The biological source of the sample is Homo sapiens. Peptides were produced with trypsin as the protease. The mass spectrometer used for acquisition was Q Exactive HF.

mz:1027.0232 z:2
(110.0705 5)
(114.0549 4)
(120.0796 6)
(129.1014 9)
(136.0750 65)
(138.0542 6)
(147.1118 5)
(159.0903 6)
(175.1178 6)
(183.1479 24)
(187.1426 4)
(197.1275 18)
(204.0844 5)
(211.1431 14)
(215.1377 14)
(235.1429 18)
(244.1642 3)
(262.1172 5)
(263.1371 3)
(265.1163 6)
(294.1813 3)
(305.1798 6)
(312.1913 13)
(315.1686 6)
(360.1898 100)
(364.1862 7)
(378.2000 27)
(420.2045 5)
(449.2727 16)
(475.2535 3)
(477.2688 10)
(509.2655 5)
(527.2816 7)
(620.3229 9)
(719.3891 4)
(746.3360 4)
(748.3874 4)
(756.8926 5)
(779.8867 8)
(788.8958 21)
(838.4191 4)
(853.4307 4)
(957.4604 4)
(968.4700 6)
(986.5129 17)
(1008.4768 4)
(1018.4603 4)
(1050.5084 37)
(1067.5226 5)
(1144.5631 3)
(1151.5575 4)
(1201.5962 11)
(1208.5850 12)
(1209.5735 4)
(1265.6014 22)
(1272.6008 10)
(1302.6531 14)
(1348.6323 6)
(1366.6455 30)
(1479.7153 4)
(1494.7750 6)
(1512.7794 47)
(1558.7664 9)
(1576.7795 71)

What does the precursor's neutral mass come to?
Mass (neutral) 2052.032 Da, computed as (m/z − 1.00728) × 2.

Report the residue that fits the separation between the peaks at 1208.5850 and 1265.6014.
The difference is 57.0164, which corresponds to glycine (G), residue mass 57.0215.

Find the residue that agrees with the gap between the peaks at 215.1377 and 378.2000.
The peaks are 163.0623 apart, matching tyrosine (Y) with residue mass 163.0633.

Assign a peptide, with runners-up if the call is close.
{"ITYVPITGGTPSM[+15.9949]VTVDGTK": "90%"}

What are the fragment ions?
y1-H2O 129.1014
Imm-Y 136.0750
y1 147.1118
internal PI-CO 183.1479
a2 187.1426
b2-H2O 197.1275
internal PI 211.1431
b2 215.1377
internal YV-CO 235.1429
internal YV 263.1371
internal TY 265.1163
internal PIT-H2O 294.1813
y3 305.1798
internal PIT 312.1913
b3-H2O 360.1898
internal TYV 364.1862
b3 378.2000
y4 420.2045
a4 449.2727
b4 477.2688
internal PITGGT 527.2816
y6 620.3229
y7 719.3891
y16-CH4SO++ 756.8926
y16-H2O++ 779.8867
y16++ 788.8958
y17++ 838.4191
y10-CH4SO 986.5129
y10 1050.5084
y11 1151.5575
y13-CH4SO 1201.5962
y12 1208.5850
y13 1265.6014
y14-CH4SO 1302.6531
y14-H2O 1348.6323
y14 1366.6455
y15 1479.7153
y16-CH4SO 1512.7794
y16-H2O 1558.7664
y16 1576.7795

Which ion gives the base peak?
Peak m/z 360.1898 -> b3-H2O: the first 3 residues (ITY), charge 1+ after loss of water.